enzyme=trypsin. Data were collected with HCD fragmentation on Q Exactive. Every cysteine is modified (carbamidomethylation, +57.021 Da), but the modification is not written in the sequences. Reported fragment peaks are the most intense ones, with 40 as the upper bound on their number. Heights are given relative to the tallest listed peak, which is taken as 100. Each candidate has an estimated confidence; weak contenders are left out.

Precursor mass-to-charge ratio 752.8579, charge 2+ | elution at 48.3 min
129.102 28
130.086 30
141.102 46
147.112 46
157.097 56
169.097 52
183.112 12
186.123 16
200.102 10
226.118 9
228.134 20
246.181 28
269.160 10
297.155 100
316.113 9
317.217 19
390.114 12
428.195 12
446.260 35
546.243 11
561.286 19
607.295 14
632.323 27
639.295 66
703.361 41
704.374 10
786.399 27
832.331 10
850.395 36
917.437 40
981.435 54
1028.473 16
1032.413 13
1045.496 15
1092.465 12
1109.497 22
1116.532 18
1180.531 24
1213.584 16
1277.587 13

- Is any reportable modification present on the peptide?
  Yes - oxidation on M8.

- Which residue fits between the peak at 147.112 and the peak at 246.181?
  With a residue mass of 99.068, valine (V) matches the gap of 99.069.

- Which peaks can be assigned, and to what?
  - a2, 129.102
- y1-NH3, 130.086
- int AP-CO, 141.102
- y1, 147.112
- b2, 157.097
- int AP, 169.097
- int AQ, 200.102
- int GAP, 226.118
- b3, 228.134
- y2, 246.181
- int PAQ, 297.155
- int ADE, 316.113
- y3, 317.217
- int PAQM, 428.195
- y4, 446.260
- y10-H2O 2+, 546.243
- y5, 561.286
- y12-CH4SO 2+, 607.295
- y6, 632.323
- y12 2+, 639.295
- y7, 703.361
- y8-CH4SO, 786.399
- y8, 850.395
- y9-CH4SO, 917.437
- y9, 981.435
- y10-CH4SO, 1045.496
- y10-NH3, 1092.465
- y10, 1109.497
- y11-CH4SO, 1116.532
- y11, 1180.531
- y12-CH4SO, 1213.584
- y12, 1277.587

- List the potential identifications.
  VGAPAQMM(ox)AADEAVK
ID confidence: confident, 98%

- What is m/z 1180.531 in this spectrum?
  m/z 1180.531: y11, the last 11 residues (AQMMAADEAVK), charge 1+.

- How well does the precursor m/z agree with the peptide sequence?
  Theory gives m/z 752.8604; the error is then -3.3 ppm.

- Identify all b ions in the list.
  b2 and b3.